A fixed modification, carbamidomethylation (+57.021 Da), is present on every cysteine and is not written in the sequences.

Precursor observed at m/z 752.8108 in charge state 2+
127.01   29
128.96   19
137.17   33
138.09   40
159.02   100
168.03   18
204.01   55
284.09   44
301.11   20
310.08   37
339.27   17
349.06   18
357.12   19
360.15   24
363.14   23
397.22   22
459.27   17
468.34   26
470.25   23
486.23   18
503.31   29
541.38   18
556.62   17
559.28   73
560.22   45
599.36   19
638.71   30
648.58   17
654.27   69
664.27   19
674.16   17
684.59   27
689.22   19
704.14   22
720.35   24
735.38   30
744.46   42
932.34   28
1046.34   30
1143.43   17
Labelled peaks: y9 at 1046.34 | y8 at 932.34 | y3 at 360.15 | y6 at 704.14 | y10-NH3 at 1143.43 | b4 at 459.27
Best hit: SAWNNNNDNDANR
Probability: 90%
Chemical formula: C58H85N23O25
Calculated mass: 1503.6087 Da
Precursor mass error: -1.1 ppm
Explained intensity: 11%
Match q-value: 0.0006
Source protein: SCF E3 ubiquitin ligase complex F-box protein GRR1 (GRR1, P24814)
Location: 1042-1054
Species: Saccharomyces cerevisiae
Precursor neutral mass: 1503.607 Da
Order not fixed by the main ion series: S1-N4, D8-D10, A11-R13

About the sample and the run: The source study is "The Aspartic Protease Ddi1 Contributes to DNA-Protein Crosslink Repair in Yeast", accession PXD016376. Taxonomy: Saccharomyces cerevisiae. Sample details: material: chromatin fraction. Digestion protease: trypsin. The mass spectrometer used was Orbitrap Fusion, with HCD as the fragmentation method. Fragment masses are of low resolution, good to about 0.5 m/z.